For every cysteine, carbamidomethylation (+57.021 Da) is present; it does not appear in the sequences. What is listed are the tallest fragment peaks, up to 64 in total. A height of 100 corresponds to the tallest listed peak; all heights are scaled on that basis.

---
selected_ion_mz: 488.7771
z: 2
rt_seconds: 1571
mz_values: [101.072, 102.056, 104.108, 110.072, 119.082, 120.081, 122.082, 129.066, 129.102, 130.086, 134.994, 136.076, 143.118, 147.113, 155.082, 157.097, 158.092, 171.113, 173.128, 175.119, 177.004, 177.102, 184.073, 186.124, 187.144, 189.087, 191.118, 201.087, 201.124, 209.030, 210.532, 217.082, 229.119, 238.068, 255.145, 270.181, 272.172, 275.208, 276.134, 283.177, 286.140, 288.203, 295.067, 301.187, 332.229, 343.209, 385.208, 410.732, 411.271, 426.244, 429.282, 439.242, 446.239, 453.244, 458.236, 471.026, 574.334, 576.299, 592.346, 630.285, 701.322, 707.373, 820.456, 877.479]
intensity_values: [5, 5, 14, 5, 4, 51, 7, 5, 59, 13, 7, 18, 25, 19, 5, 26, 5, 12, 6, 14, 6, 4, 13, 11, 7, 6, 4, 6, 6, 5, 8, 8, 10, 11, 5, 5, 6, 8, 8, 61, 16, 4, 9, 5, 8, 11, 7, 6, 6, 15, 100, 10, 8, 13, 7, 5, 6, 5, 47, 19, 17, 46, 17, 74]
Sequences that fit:
- VGIDYPGKK, probability 0.50
- VGLDYPGKK, probability 0.50
These differ only by I and L, which have the same mass.
Fragment ions for the first candidate:
129.102 a(2)
130.086 y(1)-NH3
136.076 Imm-Y
143.118 GI-CO internal
147.113 y(1)
155.082 PG internal
157.097 b(2)
171.113 GI internal
186.124 GK internal
201.124 ID-CO internal
229.119 ID internal
270.181 b(3)
275.208 y(2)
283.177 PGK internal
286.140 GID internal
332.229 y(3)
385.208 b(4)
410.732 y(7)++
411.271 y(4)-H2O
429.282 y(4)
439.242 y(8)++
446.239 YPGK internal
592.346 y(5)
707.373 y(6)
820.456 y(7)
877.479 y(8)

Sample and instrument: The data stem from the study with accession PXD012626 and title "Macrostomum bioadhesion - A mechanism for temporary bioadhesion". The sample material stems from Macrostomum lignano. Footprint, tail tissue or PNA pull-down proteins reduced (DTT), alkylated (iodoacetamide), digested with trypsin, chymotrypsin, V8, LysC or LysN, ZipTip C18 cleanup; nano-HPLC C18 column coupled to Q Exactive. Sample details: strain: DV1. The proteins were cleaved with trypsin. Acquired on Q Exactive with HCD.